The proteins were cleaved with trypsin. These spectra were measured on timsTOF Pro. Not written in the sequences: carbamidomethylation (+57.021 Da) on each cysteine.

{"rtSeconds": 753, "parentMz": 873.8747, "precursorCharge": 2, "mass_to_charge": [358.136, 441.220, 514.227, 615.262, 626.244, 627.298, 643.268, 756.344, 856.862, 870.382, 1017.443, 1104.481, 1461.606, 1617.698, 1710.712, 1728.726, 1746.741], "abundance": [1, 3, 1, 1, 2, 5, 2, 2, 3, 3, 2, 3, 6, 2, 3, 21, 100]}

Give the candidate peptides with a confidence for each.
EGVNNESFNEWHER
Reliability: confident, 99%
Competing matches: nothing close

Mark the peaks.
441.22 y3 +HER
627.30 y4 +W
756.34 y5 +E
870.38 y6 +N
1017.44 y7 +F
1104.48 y8 +S
1461.61 y11 +NNE
1617.70 y13 +GV
514.23 b5
643.27 b6 +E
626.24 b6-NH3
1746.74 precursor

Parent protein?
Glycoside hydrolase family 2 sugar binding (Amuc_0290, B2UMS6), residues 537 to 550.

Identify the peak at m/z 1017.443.
The signal at m/z 1017.443 corresponds to y7, namely the last 7 residues (FNEWHER), charge 1+.

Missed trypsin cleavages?
No site was missed.

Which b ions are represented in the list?
b5 and b6.